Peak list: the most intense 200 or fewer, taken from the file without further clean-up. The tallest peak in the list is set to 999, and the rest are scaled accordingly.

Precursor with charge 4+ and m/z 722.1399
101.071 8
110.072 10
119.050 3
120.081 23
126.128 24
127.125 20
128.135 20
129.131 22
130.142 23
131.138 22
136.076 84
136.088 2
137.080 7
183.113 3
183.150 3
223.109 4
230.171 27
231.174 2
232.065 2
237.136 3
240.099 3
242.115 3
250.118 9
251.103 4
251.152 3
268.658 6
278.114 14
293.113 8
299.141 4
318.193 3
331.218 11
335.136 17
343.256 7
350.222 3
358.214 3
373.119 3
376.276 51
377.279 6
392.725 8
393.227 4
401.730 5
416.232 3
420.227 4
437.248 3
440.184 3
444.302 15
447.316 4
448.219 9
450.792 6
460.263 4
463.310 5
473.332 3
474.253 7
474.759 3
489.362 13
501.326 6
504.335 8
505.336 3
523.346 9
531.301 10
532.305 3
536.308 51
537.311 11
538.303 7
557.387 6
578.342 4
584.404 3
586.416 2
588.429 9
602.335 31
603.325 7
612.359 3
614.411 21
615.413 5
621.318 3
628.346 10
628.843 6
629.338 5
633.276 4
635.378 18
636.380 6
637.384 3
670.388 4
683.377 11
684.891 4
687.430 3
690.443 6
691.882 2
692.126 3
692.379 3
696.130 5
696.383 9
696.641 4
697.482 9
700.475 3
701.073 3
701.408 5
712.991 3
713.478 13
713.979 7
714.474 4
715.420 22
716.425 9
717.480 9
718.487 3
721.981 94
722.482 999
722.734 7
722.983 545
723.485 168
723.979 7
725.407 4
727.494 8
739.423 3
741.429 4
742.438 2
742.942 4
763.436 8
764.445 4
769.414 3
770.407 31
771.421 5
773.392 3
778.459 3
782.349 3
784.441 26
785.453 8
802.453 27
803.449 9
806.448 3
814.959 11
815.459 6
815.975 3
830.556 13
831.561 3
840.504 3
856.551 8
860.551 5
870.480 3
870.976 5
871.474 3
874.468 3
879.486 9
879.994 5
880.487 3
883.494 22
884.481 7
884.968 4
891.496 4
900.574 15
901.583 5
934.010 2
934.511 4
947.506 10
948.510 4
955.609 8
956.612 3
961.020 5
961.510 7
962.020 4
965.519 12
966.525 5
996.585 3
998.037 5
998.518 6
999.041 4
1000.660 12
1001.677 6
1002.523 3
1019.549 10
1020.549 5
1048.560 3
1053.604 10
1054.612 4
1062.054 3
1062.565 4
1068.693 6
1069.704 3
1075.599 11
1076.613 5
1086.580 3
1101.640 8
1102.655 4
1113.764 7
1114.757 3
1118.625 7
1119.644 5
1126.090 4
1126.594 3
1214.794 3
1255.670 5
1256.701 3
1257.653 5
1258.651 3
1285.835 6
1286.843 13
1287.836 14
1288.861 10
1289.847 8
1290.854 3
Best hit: [TMT6plex]-TEAALSYYEFLIHVQQQVC[Carbamidomethyl]K[TMT6plex] (confident, 99%)
PTMs: a TMT 6/10/11-plex tag on the N-terminus, carbamidomethylation on C19 and a TMT 6/10/11-plex tag on K20; Formula: C126[13C]8H207N29[15N]2O37S; Species: Rattus norvegicus; Order not shown by the fragments: none
Labelled peaks:
  376.276 y1+
  536.308 y2+
  268.658 y2++
  635.378 y3+
  318.193 y3++
  763.436 y4+
  891.496 y5+
  1019.549 y6+
  1118.625 y7+
  1255.670 y8+
  628.346 y8++
  684.891 y9++
  741.429 y10++
  814.959 y11++
  879.486 y12++
  961.020 y13++
  331.218 b1+
  460.263 b2+
  531.301 b3+
  602.335 b4+
  715.420 b5+
  802.453 b6+
  965.519 b7+
  998.037 b15++
  1062.054 b16++
  1126.090 b17++
  874.468 y5-NH3+
  1002.523 y6-NH3+
  806.448 y11-NH3++
  870.480 y12-H2O++
  870.976 y12-NH3++
  784.441 b6-H2O+
  947.506 b7-H2O+
  687.430 a5+
  223.109 internal-SY-CO
  237.136 internal-HV
  251.103 internal-SY
  251.152 internal-IH
  293.113 internal-YE
  350.222 internal-IHV
  440.184 internal-YEF
  101.071 imm Q
  110.072 imm H
  120.081 imm F
  136.076 imm Y
  230.171 cleaved tag
  126.128 tag reporter
  127.125 tag reporter
  128.135 tag reporter
  129.131 tag reporter
  130.142 tag reporter
  131.138 tag reporter
  137.080 imm Y isotope
  231.174 cleaved tag isotope
  377.279 y1+ isotope
  532.305 b3+ isotope
  537.311 y2+ isotope
  628.843 y8++ isotope
  636.380 y3+ isotope
  637.384 y3+ 2nd isotope
  716.425 b5+ isotope
  764.445 y4+ isotope
  815.459 y11++ isotope
  871.474 y12-NH3++ isotope
  879.994 y12++ isotope
  948.510 b7-H2O+ isotope
  966.525 b7+ isotope
  1020.549 y6+ isotope
  1062.565 b16++ isotope
  1126.594 b17++ isotope
Probably co-isolated: [TMT6plex]-QILLYSATFPLSVQK[TMT6plex]/3 at m/z 722.77, with y2+ 504.335, b3+ 584.404, b4+ 697.482, b5+ 860.551, y6+ 900.574

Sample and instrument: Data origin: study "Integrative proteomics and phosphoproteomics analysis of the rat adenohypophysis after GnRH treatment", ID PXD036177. Sample from Rattus norvegicus. Conditions of this sample: material: adenohypophysis; multiplexed conditions: negative control and GnRH (gonadorelin) treated. The protease here was trypsin. Instrument = Q Exactive HF; fragmentation = HCD.